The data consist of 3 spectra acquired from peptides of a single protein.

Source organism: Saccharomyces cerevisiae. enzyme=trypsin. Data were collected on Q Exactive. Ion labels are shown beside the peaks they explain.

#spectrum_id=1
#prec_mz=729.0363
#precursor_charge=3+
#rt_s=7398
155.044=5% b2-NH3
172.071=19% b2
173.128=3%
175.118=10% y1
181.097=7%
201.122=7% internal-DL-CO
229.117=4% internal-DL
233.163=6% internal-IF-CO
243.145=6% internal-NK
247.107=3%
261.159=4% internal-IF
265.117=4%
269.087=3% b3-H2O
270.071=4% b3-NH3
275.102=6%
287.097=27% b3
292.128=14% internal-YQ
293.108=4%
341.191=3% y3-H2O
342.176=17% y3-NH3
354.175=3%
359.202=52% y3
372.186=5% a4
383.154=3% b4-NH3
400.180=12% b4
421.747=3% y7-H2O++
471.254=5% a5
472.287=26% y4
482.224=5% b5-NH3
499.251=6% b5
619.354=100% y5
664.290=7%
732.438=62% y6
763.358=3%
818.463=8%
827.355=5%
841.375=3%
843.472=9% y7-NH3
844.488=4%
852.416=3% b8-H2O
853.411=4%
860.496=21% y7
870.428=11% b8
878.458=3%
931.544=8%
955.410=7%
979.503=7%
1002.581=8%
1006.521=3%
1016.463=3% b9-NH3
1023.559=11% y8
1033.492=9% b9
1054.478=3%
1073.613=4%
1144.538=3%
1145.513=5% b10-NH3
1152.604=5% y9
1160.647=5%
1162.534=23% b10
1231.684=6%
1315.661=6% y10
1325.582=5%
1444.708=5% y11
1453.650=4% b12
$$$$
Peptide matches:
1. NGDLVNKEYEYQIFIPSR, firm

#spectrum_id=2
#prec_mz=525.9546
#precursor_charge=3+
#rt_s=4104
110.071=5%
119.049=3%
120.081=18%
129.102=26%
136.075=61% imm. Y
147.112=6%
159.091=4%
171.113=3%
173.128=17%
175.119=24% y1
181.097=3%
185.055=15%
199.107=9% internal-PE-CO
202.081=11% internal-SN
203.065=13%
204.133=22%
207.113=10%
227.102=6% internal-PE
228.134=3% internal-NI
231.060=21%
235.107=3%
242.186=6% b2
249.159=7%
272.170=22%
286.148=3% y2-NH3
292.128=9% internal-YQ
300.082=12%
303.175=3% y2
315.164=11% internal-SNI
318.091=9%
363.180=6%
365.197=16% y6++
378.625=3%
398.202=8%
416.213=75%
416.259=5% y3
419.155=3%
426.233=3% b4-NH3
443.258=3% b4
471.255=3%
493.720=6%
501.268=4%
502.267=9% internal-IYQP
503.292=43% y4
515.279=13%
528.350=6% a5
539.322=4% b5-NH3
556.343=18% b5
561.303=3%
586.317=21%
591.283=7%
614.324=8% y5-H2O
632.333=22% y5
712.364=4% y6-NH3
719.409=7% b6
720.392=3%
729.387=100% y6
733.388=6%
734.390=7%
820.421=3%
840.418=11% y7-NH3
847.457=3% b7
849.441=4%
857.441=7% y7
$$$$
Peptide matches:
1. LKSNIYQPESLQR, firm

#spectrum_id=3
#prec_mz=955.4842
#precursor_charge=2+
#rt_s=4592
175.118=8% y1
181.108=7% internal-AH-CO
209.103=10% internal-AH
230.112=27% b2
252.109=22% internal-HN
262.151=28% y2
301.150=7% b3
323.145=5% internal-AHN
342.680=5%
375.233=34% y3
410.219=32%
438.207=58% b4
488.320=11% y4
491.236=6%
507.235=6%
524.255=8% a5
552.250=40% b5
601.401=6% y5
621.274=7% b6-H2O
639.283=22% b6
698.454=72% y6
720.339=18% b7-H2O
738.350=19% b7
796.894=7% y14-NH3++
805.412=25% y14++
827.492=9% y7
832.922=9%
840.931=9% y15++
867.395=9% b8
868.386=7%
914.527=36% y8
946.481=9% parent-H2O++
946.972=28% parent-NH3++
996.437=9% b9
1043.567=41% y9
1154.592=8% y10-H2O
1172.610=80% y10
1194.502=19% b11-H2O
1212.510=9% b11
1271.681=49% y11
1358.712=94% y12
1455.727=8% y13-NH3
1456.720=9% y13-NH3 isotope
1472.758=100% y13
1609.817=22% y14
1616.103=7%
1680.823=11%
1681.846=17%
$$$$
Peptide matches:
1. TQAHNSVEESEPIIISR, firm

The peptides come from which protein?
Arrestin-related trafficking adapter 3 (ALY2, P47029).

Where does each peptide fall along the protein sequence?
TQAHNSVEESEPIIISR (342-358), NGDLVNKEYEYQIFIPSR (458-475), LKSNIYQPESLQR (630-642).

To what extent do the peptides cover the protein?
48 of 1046 residues; coverage 5%.